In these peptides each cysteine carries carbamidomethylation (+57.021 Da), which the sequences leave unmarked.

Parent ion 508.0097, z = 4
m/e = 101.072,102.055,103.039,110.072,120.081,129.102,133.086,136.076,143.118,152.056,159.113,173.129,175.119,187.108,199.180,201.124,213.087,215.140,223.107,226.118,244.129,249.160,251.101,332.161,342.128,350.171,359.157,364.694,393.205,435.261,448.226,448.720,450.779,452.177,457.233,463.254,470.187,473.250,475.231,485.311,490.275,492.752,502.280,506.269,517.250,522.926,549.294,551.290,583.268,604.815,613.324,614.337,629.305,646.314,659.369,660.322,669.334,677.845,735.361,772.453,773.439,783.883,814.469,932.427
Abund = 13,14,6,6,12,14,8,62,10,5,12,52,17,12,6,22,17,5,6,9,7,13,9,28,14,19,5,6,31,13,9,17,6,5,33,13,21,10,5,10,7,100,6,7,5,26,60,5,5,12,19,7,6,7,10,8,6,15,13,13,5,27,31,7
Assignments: 175.119 = y1 +R; 502.280 = y4 +NGR; 364.694 = y6++ +PE; 393.205 = y7++ +G; 457.233 = y8++ +Q; 492.752 = y9++ +A; 549.294 = y10++ +I; 613.324 = y11++ +Q; 677.845 = y12++ +E; 735.361 = y13++ +D; 783.883 = y14++ +P; 522.926 = y14+++; 187.108 = b2 +VS; 350.171 = b3 +Y; 463.254 = b4 +I; 932.427 = b8; 448.226 = y8-H2O++; 448.720 = y8-NH3++; 604.815 = y11-NH3++; 669.334 = y12-NH3++; 332.161 = b3-H2O; 159.113 = a2; 435.261 = a4; 213.087 = internal-PD; 223.107 = internal-SY-CO; 251.101 = internal-SY; 342.128 = internal-PDE; 470.187 = internal-PDEQ; 101.072 = imm Q; 102.055 = imm E; 136.076 = imm Y
Peptide matches: {"VSYIPDEQIAQGPENGRR": "99%"}
Chemical formula: C86H137N27O30; Calculated monoisotopic mass: 2028.0025 Da; Mass error: +3.6 ppm; Protein match: Insulin-like growth factor 2 mRNA-binding protein 1 (IGF2BP1, Q9NZI8); Observed mass: 2028.010 Da; Order not fixed by the main ion series: V1-S2, P13-E14, N15-R17

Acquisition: The sample originates from Homo sapiens. Experimental condition: strain: HEK293T; medium: DMEM with 10% fetal calf serum and 2 mM glutamine; method: Q Exactive, HCD, label-free. The proteins had been digested by trypsin. Fragmentation used: HCD.